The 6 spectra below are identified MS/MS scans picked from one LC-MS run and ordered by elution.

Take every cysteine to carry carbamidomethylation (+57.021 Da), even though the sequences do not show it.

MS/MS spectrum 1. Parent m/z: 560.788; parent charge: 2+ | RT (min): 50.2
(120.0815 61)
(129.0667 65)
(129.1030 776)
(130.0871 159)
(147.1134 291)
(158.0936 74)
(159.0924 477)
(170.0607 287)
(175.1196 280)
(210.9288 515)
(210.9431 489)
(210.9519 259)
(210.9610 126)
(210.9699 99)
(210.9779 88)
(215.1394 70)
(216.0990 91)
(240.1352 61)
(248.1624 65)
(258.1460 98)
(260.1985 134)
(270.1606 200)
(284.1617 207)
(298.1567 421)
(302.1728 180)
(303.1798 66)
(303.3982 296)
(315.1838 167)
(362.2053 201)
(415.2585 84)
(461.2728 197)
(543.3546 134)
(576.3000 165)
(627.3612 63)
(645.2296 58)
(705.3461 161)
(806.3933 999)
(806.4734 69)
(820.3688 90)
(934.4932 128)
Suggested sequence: WKTEDVSQK
Conf.: 99%
Alternative assignments: none close
Molecular formula: C49H77N13O17 | Share of listed intensity explained: 51% | Organism: Drosophila melanogaster
Peak labels:
y7 806.39
y1-H2O 129.10
imm(W) 159.09
b2-NH3 298.16
y1 147.11
y3 362.21
y4 461.27
b2 315.18
y5 576.30
y6 705.35
y1-NH3 130.09
y8 934.49
y2-NH3 258.15
internal SQ 216.10

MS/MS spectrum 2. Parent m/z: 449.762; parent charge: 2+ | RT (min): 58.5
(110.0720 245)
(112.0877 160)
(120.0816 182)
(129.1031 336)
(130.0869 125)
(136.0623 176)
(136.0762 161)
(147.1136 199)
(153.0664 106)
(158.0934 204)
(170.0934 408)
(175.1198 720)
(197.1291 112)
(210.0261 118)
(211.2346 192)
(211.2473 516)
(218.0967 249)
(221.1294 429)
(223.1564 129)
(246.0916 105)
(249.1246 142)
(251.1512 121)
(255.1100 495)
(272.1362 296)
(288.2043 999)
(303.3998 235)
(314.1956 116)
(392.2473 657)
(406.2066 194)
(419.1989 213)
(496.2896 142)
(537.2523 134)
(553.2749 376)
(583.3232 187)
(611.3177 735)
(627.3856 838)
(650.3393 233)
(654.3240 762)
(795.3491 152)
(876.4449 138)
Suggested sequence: DRPLEIR
Conf.: 95%
Alternative assignments: none close
Molecular formula: C38H67N13O12 | Share of listed intensity explained: 46% | Organism: Drosophila melanogaster
Peak labels:
y2 288.20
y5 627.39
b5 611.32
y1 175.12
y6++ 392.25
b2-NH3 255.11
b2 272.14
y1-NH3 158.09
a5 583.32
imm(R-NH3) 112.09
internal RPLE 496.29
y5++ 314.20

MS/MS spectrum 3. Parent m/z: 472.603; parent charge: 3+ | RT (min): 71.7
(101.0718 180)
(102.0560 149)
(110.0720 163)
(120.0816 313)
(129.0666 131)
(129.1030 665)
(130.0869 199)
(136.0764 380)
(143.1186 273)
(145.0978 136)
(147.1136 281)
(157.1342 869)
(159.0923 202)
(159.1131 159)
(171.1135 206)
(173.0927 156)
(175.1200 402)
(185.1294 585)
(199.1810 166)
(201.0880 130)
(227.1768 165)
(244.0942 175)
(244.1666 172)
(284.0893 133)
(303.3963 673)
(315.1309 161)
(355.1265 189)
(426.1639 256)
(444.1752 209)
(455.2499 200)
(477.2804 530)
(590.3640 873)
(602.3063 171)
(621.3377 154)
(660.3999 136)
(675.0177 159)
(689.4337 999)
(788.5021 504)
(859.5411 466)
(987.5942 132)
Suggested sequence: LAEDGAAVVISSRK
Conf.: 99%
Alternative assignments: none close
Molecular formula: C60H106N18O21 | Share of listed intensity explained: 63% | Organism: Drosophila melanogaster
Peak labels:
y6 689.43
y5 590.36
a2 157.13
y1-H2O 129.10
b2 185.13
y4 477.28
y7 788.50
y8 859.54
y1 147.11
internal AV-CO 143.12
internal AV 171.11
y1-NH3 130.09
internal GA-CO 101.07
internal DGA 244.09
internal DGAA 315.13
internal AE-CO 173.09
imm(E) 102.06
y10 987.59
internal GA 129.07
internal AE 201.09

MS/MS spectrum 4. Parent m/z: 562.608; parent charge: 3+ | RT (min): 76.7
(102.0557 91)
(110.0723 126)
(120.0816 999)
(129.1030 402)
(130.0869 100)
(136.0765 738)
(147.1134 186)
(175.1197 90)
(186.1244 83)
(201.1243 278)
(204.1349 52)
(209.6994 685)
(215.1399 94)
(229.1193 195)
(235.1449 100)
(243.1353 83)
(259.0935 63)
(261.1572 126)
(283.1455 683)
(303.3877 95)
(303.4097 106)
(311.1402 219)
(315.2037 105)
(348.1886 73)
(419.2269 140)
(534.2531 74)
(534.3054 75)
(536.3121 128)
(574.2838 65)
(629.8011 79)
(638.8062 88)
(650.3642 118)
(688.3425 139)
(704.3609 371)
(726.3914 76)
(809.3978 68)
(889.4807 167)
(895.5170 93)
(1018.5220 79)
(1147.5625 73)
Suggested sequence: FYVEEEGKGLDASGGK
Conf.: 99%
Alternative assignments: none close
Molecular formula: C74H112N18O27 | Share of listed intensity explained: 73% | Organism: Drosophila melanogaster
Peak labels:
imm(F) 120.08
imm(Y) 136.08
a2 283.15
y1-H2O 129.10
y8 704.36
internal VE-CO 201.12
b2 311.14
internal VE 229.12
y1 147.11
y10 889.48
y5 419.23
y14++ 688.34
y3 261.16
y1-NH3 130.09
imm(E) 102.06
y13++ 638.81
y2-H2O 186.12
y13-H2O++ 629.80
y11 1018.52
y6 534.25
y12 1147.56
y4 348.19
y12++ 574.28
internal EE 259.09
y2 204.13

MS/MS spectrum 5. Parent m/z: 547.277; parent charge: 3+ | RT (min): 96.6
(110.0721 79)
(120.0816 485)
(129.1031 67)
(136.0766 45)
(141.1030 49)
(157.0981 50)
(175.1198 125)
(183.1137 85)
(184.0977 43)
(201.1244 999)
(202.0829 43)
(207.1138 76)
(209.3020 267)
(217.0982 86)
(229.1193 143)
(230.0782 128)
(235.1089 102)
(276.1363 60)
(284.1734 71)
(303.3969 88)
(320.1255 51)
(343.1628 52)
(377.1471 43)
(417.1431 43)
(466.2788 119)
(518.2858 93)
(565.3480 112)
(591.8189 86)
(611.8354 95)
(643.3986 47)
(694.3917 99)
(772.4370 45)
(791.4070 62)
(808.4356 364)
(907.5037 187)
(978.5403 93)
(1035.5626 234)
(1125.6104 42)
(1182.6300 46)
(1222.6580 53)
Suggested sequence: DLNDFGAVNEVYKR
Conf.: 99%
Alternative assignments: none close
Molecular formula: C72H110N20O24 | Share of listed intensity explained: 73% | Organism: Drosophila melanogaster
Peak labels:
a2 201.12
imm(F) 120.08
y6 808.44
y9 1035.56
y7 907.50
b2 229.12
internal ND 230.08
y1 175.12
y3 466.28
y4 565.35
y5 694.39
y8 978.54
y9++ 518.29
y10++ 591.82
y6-NH3 791.41
internal FGA 276.14
b3 343.16
internal DFG 320.13
y10 1182.63
imm(Y) 136.08
internal ND-CO 202.08
internal NDF 377.15
Probably co-isolated: FSSPPPNAAEFVIHK (3+, m/z 547.62): b2 235.11, y2 284.17, y5 643.40, y6 772.44, y10 1125.61, y11 1222.66

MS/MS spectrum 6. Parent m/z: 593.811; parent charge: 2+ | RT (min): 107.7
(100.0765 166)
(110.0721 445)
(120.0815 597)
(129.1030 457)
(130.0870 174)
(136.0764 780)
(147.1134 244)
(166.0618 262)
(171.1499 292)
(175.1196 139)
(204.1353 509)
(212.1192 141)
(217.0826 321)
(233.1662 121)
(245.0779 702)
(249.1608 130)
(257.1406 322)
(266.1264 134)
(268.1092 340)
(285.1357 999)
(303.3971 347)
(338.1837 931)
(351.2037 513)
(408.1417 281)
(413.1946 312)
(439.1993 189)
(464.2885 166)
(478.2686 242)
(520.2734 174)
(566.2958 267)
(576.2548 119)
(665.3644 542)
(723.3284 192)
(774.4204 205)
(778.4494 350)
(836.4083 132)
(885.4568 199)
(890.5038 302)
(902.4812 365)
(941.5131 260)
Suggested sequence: FHQYFIFGK
Conf.: 99%
Alternative assignments: none close
Molecular formula: C61H79N13O12 | Share of listed intensity explained: 54% | Organism: Drosophila melanogaster
Peak labels:
b2 285.14
imm(Y) 136.08
imm(F) 120.08
y3 351.20
y2 204.14
y1-H2O 129.10
imm(H) 110.07
y7 902.48
a2 257.14
b3 413.19
y1 147.11
y6 774.42
y7-NH3 885.46
b5 723.33
internal QYF 439.20
y8++ 520.27
y1-NH3 130.09
y4 464.29
internal HQ 266.13
b6 836.41
b4 576.25
Probably co-isolated: DEYLVLDYR (2+, m/z 593.30): y1 175.12, b2 245.08, y2 338.18, b3 408.14, y4 566.30, y5 665.36, y6 778.45, y7 941.51

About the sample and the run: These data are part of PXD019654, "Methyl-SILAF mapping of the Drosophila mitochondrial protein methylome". Species of origin: Drosophila melanogaster. Protease for the digest: trypsin. Fragmentation type: HCD.